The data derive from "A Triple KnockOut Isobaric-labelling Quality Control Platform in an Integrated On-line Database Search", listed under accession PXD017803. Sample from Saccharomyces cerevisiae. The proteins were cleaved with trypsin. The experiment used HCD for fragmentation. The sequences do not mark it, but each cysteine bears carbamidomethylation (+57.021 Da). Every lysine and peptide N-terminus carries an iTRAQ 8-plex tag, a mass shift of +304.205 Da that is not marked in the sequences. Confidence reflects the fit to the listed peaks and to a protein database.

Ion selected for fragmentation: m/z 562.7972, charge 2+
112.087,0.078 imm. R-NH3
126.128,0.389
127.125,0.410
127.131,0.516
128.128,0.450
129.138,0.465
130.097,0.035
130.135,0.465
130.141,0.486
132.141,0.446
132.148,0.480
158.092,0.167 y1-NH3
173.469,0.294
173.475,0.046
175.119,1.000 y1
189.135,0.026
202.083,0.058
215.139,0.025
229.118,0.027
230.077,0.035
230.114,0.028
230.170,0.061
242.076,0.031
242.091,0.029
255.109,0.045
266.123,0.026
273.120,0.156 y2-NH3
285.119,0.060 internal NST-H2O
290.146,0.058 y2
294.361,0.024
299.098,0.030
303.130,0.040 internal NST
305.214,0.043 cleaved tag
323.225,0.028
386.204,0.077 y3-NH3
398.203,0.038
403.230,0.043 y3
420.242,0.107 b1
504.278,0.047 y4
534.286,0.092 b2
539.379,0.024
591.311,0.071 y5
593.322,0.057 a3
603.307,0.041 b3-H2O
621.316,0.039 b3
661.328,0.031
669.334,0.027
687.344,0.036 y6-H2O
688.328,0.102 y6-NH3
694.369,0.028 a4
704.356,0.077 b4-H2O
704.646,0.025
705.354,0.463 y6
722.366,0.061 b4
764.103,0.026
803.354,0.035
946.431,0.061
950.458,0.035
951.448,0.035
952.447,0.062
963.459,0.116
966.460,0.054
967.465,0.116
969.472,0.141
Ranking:
#1 DNSTLDR (confidence 99%)
Modifications: only the fixed ones; Molecular formula: C38[13C]7H77N14[15N]O18; Theoretical neutral mass: 1123.5776 Da; Matched intensity: 34%; Backbone bonds with an ion: 6 of 6; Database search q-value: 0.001; Protein: Aminopeptidase 2, mitochondrial (APE2, P32454); Residues: 380-386; Residues the ladder does not order: none